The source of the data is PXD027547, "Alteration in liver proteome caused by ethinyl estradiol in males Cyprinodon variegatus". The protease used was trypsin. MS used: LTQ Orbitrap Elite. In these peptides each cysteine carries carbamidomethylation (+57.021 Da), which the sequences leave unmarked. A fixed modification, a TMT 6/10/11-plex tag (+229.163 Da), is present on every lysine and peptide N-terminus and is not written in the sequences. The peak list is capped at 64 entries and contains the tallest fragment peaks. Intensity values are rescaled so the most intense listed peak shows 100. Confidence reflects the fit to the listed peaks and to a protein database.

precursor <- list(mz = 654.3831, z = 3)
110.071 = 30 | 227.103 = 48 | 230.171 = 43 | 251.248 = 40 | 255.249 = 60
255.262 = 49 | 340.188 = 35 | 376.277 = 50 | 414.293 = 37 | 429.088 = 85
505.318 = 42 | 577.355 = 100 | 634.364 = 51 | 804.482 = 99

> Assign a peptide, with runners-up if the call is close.
  LAYINPELALEEK | 0.99

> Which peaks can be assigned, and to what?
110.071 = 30 ? | 227.103 = 48 internal-PE | 230.171 = 43 intact tag | 251.248 = 40 ? | 255.249 = 60 ?
255.262 = 49 ? | 340.188 = 35 internal-PEL | 376.277 = 50 y1 | 414.293 = 37 b2 | 429.088 = 85 ?
505.318 = 42 y2 | 577.355 = 100 b3 | 634.364 = 51 y3 | 804.482 = 99 b5

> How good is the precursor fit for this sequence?
Theory gives m/z 654.3835; the error is then -0.6 ppm.

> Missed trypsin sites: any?
Zero.

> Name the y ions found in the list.
y1, y2 and y3.

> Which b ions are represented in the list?
b2, b3 and b5.